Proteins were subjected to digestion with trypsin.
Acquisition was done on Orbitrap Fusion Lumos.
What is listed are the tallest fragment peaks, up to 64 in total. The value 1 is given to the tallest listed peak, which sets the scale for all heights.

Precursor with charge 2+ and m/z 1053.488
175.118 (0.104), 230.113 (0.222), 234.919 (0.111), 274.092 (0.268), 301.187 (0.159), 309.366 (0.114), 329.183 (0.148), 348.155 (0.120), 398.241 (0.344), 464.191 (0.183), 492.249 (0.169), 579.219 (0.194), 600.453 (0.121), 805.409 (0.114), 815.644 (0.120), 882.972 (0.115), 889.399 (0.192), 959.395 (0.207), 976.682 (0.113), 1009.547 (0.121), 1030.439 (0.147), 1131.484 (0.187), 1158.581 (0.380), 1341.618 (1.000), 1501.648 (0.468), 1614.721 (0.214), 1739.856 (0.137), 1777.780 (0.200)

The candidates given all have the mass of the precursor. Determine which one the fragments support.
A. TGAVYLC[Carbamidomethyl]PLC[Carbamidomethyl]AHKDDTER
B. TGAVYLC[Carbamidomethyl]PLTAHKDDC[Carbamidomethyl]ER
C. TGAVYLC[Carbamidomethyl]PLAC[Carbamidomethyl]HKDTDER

B

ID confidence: 99%
Fragment assignments: 1341.62 = y11, 1501.65 = y12, 230.11 = b3, 1614.72 = y13, 959.40 = y7, 1777.78 = y14, 579.22 = y4, 889.40 = y14(2+), 1131.48 = y9, 464.19 = y3, 492.25 = b5, 301.19 = a4, 329.18 = b4, 1030.44 = y8, 175.12 = y1